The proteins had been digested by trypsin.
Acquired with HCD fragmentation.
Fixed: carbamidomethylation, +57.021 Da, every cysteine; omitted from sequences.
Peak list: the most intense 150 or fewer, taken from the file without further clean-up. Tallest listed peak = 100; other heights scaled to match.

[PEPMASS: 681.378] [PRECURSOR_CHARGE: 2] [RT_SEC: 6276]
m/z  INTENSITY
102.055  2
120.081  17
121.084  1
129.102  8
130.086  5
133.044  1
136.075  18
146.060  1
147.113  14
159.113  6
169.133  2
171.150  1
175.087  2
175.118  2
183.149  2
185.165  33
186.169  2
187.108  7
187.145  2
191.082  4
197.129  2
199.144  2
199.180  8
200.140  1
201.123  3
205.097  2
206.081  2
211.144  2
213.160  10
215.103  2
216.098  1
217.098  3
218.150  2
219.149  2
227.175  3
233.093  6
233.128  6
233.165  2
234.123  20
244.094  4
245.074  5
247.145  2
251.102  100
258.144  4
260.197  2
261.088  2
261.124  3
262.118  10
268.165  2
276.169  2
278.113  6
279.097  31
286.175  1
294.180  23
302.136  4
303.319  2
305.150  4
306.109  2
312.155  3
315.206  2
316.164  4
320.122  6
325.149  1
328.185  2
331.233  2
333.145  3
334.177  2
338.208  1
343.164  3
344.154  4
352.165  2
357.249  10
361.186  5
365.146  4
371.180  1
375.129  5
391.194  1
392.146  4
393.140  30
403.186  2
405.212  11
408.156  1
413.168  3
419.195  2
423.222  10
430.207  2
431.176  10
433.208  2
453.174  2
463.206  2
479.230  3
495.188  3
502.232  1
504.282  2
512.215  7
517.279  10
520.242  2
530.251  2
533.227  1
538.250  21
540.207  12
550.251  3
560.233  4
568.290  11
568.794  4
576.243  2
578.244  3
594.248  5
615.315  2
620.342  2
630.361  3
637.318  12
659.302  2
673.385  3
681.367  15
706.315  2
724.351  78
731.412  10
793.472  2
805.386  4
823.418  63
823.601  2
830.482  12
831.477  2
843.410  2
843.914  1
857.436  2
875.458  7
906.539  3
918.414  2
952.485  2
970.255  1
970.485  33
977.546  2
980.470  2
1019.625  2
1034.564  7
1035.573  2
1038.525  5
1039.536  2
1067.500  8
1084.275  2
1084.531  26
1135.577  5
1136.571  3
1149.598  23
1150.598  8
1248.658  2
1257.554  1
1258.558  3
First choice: LVDGFVTLCPIK
How sure: 99%
Runners-up: -
Elemental formula: C63H104N14O17S
Matched intensity: 20%
Cleavages seen: 11 of 11
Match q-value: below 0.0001
Matched peaks:
- 185.17: a2
- 1149.60: y10
- 120.08: imm(F)
- 147.11: y1
- 830.48: y7
- 405.21: internal GFVT
- 213.16: b2
- 731.41: y6
- 357.25: y3
- 517.28: y4
- 129.10: y1-H2O
- 1150.60: y10 13C
- 1034.56: y9
- 320.12: internal DGF
- 130.09: y1-NH3
- 630.36: y5
- 328.19: b3
- 977.55: y8
- 1035.57: y9 13C
- 1248.66: y11
- 260.20: y2
- 419.20: internal VDGF
- 186.17: a2 13C
- 121.08: imm(F) 13C
- 133.04: imm(C(cam))